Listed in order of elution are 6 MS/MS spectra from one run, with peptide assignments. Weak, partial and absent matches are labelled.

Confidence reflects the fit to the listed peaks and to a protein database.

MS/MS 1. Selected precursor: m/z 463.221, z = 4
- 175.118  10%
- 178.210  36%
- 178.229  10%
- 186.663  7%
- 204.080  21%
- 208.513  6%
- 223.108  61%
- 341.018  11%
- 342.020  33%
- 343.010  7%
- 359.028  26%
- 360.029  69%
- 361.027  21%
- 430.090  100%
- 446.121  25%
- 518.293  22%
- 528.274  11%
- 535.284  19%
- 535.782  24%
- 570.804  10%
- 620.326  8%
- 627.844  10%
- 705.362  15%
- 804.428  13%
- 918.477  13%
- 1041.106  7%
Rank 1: SYC[Carbamidomethyl]AEIAHNVSSK[GG]NR
Confidence: 0.90
Formula: C75H120N26O27S; Cleavages seen: 6 of 14; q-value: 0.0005; Neutral mass: 1848.855 Da
Peak assignments: 175.118 -> y1; 223.108 -> a2; 528.274 -> y8^2+; 620.326 -> y10^2+; 705.362 -> y5; 804.428 -> y6; 918.477 -> y7

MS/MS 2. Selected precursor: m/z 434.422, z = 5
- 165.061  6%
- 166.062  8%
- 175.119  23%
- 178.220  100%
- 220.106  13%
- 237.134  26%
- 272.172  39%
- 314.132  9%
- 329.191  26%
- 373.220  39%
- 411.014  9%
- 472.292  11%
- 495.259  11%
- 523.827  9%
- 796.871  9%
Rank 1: VHFGFHK[GG]GKPESC[Carbamidomethyl]AVTPR
Confidence: 0.45
Alternative assignments: VHFGFHKGK[GG]PESC[Carbamidomethyl]AVTPR, probability 0.40
Neutral mass: 2167.074 Da
Peak assignments for the first candidate: 175.119 -> y1; 237.134 -> b2; 272.172 -> y2; 314.132 -> PES internal; 373.220 -> y3; 472.292 -> y4

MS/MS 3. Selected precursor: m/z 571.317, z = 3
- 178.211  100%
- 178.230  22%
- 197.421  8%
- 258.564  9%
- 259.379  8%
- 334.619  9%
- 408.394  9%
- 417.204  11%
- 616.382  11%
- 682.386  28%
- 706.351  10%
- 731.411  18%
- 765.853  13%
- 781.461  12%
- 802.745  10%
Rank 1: KSPGVAAAVAEDGGLK[GG]K
Confidence: 0.85
Alternative assignments: something else, probability 0.15
Formula: C73H126N22O25; Cleavages seen: 4 of 16; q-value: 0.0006; Neutral mass: 1710.929 Da
Peak assignments: 616.382 -> y5; 682.386 -> b8; 731.411 -> y6; 781.461 -> b9

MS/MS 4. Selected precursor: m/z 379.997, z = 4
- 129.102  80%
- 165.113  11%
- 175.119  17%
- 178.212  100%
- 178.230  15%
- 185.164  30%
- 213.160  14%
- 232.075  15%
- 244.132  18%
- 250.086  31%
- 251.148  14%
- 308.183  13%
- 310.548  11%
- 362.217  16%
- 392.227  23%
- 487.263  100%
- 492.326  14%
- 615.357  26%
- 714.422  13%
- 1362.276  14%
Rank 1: KIHLVVLVKPSGAR
Confidence: 0.90
Formula: C70H125N21O16; Cleavages seen: 5 of 13; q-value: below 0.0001; Neutral mass: 1515.959 Da
Peak assignments: 175.119 -> y1; 244.132 -> y5^2+; 308.183 -> y6^2+; 362.217 -> b3-NH3; 487.263 -> y5; 492.326 -> b4; 615.357 -> y6; 714.422 -> y7

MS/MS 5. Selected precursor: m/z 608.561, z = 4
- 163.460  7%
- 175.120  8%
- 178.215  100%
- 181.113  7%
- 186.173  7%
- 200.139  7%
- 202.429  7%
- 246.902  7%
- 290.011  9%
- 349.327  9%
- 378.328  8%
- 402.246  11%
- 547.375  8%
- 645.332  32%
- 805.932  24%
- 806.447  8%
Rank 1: AKPDFK[GG]ELTVSNNDINEAGVR
Confidence: 0.50
Alternative assignments: AK[GG]PDFKELTVSNNDINEAGVR, probability 0.10; something else, probability 0.40
Neutral mass: 2430.215 Da
Peak assignments for the first candidate: 175.120 -> y1; 200.139 -> b2; 402.246 -> y4; 645.332 -> y6

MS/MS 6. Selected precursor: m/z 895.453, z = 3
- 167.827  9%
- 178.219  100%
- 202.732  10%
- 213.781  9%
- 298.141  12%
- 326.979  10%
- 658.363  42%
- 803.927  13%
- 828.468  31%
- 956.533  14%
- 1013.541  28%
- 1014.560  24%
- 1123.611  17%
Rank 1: YTPAYAHLVTPAEEGAGGAGLGPSK[GG]R
Confidence: 0.60
Alternative assignments: something else, probability 0.40
Neutral mass: 2683.337 Da
Peak assignments: 298.141 -> PAE internal; 658.363 -> y5; 828.468 -> y7; 956.533 -> y9; 1013.541 -> y10; 1123.611 -> y12-H2O

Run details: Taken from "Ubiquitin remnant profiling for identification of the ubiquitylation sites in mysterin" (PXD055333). The origin of the sample is Homo sapiens. The study maps ubiquitylation sites in the ubiquitin ligase mysterin by ubiquitin remnant (K-ε-GG) profiling. HEK293T cells transiently expressed FLAG-tagged wild-type mysterin or its RING finger, RZ finger, ATPase, or combined mutants, or an empty mock control, each in duplicate. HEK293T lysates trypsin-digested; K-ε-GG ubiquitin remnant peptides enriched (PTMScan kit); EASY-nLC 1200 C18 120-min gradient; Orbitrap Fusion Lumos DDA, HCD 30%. Cleaved with trypsin. How were the spectra acquired? On Orbitrap Fusion Lumos, using HCD.